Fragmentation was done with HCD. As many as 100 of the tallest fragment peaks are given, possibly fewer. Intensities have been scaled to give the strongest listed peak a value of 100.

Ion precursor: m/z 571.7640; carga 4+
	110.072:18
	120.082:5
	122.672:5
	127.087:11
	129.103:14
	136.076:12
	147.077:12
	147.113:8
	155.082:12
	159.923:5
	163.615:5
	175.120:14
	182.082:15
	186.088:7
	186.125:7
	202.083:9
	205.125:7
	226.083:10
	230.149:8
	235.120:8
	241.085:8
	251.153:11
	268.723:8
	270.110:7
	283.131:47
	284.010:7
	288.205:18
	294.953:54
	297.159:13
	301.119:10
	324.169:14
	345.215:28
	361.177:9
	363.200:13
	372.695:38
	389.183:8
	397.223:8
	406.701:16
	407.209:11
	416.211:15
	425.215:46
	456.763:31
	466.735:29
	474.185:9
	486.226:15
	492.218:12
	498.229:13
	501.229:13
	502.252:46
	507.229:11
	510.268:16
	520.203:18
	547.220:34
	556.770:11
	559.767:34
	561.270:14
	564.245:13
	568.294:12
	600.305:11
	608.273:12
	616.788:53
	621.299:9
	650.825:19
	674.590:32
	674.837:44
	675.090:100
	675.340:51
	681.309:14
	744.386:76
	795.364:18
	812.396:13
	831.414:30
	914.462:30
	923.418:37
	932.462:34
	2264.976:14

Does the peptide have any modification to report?
No, none.

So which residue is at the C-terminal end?
Arginine, R.

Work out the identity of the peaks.
y1 +R 175.120, y3 +ST 363.200, y4 +F 510.268, y5^2 +H 324.169, y6 +P 744.386, y6^2 372.695, y7 +S 831.414, y7^2 416.211, y8 +T 932.462, y8^2 466.735, y9^2 +A 502.252, y10^2 +D 559.767, y11^2 +N 616.788, y12^2 +E 681.309, b4 425.215, b8 795.364, b9 +Q 923.418, y11-17^2 608.273, b4-18 407.209, b8-18^2 389.183, a2 147.077, a4 397.223, int(GQ) 186.088, int(HP) 235.120, int(LH) 251.153, immonium H 110.072, immonium F 120.082

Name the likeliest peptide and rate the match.
SSLHPESGQENDATSPHFSTR 99%

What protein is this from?
Early activation antigen CD69 (CD69, Q07108), residues 12 to 32.

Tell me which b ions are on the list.
b4, b8 and b9.

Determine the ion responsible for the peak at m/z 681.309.
Ion: y12^2. m/z: 681.309. Corresponds to the last 12 residues (ENDATSPHFSTR), charge 2+.